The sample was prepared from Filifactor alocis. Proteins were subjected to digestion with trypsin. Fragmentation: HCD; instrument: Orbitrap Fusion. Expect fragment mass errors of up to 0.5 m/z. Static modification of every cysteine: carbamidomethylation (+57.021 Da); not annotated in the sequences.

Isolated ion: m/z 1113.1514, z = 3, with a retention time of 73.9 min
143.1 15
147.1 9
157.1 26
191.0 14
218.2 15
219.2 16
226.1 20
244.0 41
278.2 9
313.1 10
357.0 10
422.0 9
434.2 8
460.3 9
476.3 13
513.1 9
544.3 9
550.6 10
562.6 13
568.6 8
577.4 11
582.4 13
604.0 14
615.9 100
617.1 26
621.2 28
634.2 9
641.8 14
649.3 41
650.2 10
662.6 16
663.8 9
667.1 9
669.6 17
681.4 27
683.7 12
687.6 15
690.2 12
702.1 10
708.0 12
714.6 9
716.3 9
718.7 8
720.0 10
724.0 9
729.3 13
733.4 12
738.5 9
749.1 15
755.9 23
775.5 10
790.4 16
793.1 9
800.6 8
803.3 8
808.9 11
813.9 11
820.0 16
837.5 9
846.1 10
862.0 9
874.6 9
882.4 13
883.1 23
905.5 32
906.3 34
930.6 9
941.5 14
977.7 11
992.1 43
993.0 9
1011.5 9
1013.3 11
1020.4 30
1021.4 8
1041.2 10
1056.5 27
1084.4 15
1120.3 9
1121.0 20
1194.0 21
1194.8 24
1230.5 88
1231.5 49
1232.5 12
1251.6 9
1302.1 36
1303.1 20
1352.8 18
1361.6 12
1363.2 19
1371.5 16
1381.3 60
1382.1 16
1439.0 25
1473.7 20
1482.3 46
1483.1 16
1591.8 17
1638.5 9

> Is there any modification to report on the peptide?
No, there is none to report.

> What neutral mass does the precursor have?
3336.432 Da, i.e. (m/z − 1.00728) × 3.

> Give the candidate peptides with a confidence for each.
GVSMSDGTTDFQETAGDYNMPIDDSKVEEAK (confidence 99%)

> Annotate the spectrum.
y1 147.1, b2 157.1, y2 218.2, b3-H2O 226.1, b3 244.0, y4 476.3, y11++ 615.9, b7 634.2, y12++ 681.4, y13++ 738.5, y7 790.4, b16++ 793.1, y14++ 820.0, y8 905.5, y16++ 906.3, y17++ 941.5, y18++ 992.1, y9 1020.4, y9 13C 1021.4, y19++ 1056.5, y20++ 1120.3, y21++ 1194.0, y11 1230.5, y11 13C 1231.5, y22++ 1251.6, y23++ 1302.1, y24++ 1352.8, y12 1361.6, y25++ 1381.3, y27++ 1482.3, y14 1638.5